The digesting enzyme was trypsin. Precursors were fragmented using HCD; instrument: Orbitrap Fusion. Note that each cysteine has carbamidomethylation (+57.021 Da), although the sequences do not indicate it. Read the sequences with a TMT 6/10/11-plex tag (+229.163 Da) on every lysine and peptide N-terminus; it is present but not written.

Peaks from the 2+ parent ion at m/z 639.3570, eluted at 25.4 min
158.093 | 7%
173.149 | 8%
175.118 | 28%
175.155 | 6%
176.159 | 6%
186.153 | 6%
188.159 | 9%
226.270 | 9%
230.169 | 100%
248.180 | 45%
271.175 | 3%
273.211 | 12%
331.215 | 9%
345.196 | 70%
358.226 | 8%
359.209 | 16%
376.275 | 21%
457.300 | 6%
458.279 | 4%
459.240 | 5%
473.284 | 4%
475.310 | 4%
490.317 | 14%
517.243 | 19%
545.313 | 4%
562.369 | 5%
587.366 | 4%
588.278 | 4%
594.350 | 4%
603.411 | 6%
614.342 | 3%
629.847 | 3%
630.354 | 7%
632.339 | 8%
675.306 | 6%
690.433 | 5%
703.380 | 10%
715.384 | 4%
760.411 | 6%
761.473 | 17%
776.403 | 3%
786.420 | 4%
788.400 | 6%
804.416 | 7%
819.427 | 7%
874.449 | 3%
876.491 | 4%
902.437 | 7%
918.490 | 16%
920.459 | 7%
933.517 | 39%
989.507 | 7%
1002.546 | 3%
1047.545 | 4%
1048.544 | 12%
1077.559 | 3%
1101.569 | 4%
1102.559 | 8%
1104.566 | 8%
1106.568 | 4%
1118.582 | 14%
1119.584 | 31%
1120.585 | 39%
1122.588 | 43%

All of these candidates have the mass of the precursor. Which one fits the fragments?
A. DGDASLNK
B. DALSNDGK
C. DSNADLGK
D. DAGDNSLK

A
b and y ions matched in the spectrum: 12 for A, 4 for B, 4 for C and 6 for D.

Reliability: 0.99
Interpreted peaks:
tag ion: 230.17
b1: 345.20
y1: 376.28
y2-NH3: 473.28
y2: 490.32
b3: 517.24
b4: 588.28
precursor-H2O++: 630.35
b5: 675.31
y4: 690.43
y5: 761.47
b6: 788.40
a7: 874.45
y6: 876.49
b7: 902.44
y7: 933.52